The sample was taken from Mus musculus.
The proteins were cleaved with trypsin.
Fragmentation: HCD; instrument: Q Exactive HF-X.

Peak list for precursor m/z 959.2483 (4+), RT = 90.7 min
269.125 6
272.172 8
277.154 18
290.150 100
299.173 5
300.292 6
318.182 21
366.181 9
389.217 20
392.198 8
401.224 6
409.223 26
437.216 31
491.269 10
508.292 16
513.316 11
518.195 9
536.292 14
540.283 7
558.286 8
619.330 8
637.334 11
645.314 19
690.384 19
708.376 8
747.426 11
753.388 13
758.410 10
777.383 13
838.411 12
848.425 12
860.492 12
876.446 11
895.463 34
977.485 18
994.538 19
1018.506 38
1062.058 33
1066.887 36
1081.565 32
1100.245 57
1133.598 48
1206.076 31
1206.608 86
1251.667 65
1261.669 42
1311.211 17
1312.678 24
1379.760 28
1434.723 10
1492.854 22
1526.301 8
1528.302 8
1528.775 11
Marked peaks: {"290.150": "b3", "1251.667": "y12", "1100.245": "y31³⁺", "1261.669": "y24²⁺", "895.463": "y8", "1062.058": "y20²⁺", "1081.565": "y10", "437.216": "b4", "1379.760": "y13", "409.223": "a4", "1312.678": "b12", "1492.854": "y14", "318.182": "internal AFV", "994.538": "y9", "690.384": "y13²⁺", "645.314": "y6", "1311.211": "y25²⁺", "508.292": "a5", "536.292": "b5", "637.334": "b6", "758.410": "y7", "366.181": "internal FAF", "619.330": "b6-H2O", "708.376": "y20³⁺", "558.286": "y5", "540.283": "y5-H2O", "299.173": "internal VAQ"}
First choice: AFAFVTFADDKVAQSLCGEDLIIKGISVHISNAEPK
Assignment confidence: fairly confident, 90%
Competing matches: none
Chemical formula: C173H273N43O53S
Precursor error: -1.8 ppm
Intensity explained: 59%
Cleavages seen: 16 of 35
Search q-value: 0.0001
Source protein: TAR DNA-binding protein 43 (Tardbp, Q921F2)
Residues: 228-263